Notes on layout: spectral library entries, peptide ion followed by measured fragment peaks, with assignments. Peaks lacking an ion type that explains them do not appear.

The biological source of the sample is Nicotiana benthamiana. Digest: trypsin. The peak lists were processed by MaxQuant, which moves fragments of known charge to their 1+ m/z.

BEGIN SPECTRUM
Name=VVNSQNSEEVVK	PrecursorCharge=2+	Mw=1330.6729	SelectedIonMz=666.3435
m/e|Rel. Int.|ion
101.071|6|imm Q
129.102|7|y1-H2O
130.086|7|y1-NH3
147.113|18|y1
171.149|100|a2
174.087|5|int(NS-CO)
184.072|2|int(NS-H2O)
199.144|47|b2
202.082|9|int(NS)
214.119|7|int(VN)
216.098|3|int(SQ)
228.170|2|y2-H2O
246.181|12|y2
301.150|2|int(VNS)
312.130|3|int(NSQ-H2O)
313.187|14|b3
330.141|5|int(NSQ)
345.249|6|y3
382.208|1|b4-H2O
400.219|4|b4
429.209|2|int(VNSQ)
460.167|2|int(NSEE)
474.292|7|y4
603.334|5|y5
607.805|1|y11-H2O++
690.367|15|y6
787.383|3|y7-NH3
804.410|36|y7
914.459|3|y8-H2O
915.442|10|y8-NH3
932.469|18|y8
969.427|1|b9-H2O
970.413|3|b9-NH3
987.439|4|b9
1002.477|2|y9-NH3
1019.500|39|y9
1115.528|15|y10-H2O
1116.517|15|y10-NH3
1133.543|76|y10
1215.583|1|y11-NH3
END SPECTRUM
Chance of being right: 0.99